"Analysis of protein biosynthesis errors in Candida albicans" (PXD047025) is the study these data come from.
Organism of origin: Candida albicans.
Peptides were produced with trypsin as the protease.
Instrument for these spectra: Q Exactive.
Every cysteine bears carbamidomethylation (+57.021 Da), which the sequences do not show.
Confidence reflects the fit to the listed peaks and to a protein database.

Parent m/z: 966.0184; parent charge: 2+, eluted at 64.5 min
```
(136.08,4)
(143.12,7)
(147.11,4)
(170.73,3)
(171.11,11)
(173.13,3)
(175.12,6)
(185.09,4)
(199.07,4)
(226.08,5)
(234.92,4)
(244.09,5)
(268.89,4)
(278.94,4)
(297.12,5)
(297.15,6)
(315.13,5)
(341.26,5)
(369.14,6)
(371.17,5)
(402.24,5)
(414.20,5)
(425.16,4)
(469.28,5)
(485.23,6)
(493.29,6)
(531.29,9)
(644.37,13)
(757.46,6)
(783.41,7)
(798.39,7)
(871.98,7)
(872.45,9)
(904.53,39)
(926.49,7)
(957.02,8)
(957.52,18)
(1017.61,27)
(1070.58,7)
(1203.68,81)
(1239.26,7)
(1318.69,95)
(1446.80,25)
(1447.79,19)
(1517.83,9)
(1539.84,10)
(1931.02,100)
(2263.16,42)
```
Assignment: AVENAKDGEIFLLENLR, secure
Modified residues: none
Theoretical neutral mass: 1930.0160 Da
Bond coverage: 12 of 16
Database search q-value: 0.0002
Measured neutral mass: 1930.022 Da
Order not shown by the fragments: A1-V2, E3-N4, G8-E9, N15-L16
Assigned peaks: 143.12 is a2, 171.11 is b2, 175.12 is y1, 226.08 is internal EN-H2O, 244.09 is internal EN, 297.12 is internal ENA-H2O, 315.13 is internal ENA, 402.24 is y3, 414.20 is b4, 485.23 is b5, 531.29 is y4, 644.37 is y5, 757.46 is y6, 872.45 is y15-NH3²⁺, 904.53 is y7, 957.02 is prec-H2O²⁺, 957.52 is prec-NH3²⁺, 1017.61 is y8, 1203.68 is y10, 1318.69 is y11, 1446.80 is y12, 1517.83 is y13, 1931.02 is prec